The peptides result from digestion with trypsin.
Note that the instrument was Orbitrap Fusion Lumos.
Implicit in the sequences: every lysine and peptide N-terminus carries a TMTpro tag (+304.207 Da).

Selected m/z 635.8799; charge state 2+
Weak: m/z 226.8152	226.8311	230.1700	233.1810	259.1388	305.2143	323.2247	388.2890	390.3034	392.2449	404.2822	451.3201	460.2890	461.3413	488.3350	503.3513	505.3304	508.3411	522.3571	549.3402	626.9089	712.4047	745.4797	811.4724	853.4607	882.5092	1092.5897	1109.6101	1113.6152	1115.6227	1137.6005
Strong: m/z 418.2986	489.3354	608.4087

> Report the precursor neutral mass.
Applying (m/z − 1.00728) × 2 yields 1269.745 Da.

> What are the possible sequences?
LMYVALTR
Probability: 0.99

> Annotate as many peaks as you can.
259.14 -> y2-NH3; 305.21 -> tag ion; 390.30 -> a1; 418.30 -> b1; 460.29 -> y4; 549.34 -> b2; 712.40 -> b3; 811.47 -> b4; 853.46 -> y7; 882.51 -> b5

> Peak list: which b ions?
b1, b2, b3, b4 and b5.

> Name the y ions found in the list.
y4 and y7.

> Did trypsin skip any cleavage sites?
No, none.

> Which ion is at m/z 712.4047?
You are looking at b3 at m/z 712.4047, which corresponds to the first 3 residues (LMY), charge 1+.